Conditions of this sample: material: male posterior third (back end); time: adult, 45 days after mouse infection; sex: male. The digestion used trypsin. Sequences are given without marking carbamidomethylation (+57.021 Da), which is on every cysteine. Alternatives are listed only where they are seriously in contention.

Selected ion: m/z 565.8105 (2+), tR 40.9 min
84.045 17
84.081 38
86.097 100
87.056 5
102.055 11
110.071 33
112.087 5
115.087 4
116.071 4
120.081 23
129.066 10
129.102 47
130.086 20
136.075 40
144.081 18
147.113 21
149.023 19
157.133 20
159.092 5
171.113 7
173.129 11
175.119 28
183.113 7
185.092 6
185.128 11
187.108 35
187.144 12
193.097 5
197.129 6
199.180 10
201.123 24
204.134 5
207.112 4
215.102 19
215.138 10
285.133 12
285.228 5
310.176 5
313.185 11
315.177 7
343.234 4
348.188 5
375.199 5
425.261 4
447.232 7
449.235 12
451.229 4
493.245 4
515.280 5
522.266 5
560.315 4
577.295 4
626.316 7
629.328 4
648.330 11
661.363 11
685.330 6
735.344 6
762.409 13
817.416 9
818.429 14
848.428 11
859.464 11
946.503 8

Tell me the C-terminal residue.
Arginine (R).

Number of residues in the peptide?
Number of residues: 11.

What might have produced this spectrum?
AISPTTINTGR
Estimated confidence: near certain, 99%

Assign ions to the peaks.
- 86.10: imm. L/I
- 175.12: y1
- 157.13: a2
- 762.41: y7
- 859.46: y8
- 661.36: y6
- 185.13: b2
- 946.50: y9
- 315.18: y3-H2O
- 447.23: y4
- 87.06: imm. N
- 112.09: imm. R-NH3
- 560.32: y5

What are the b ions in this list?
b2.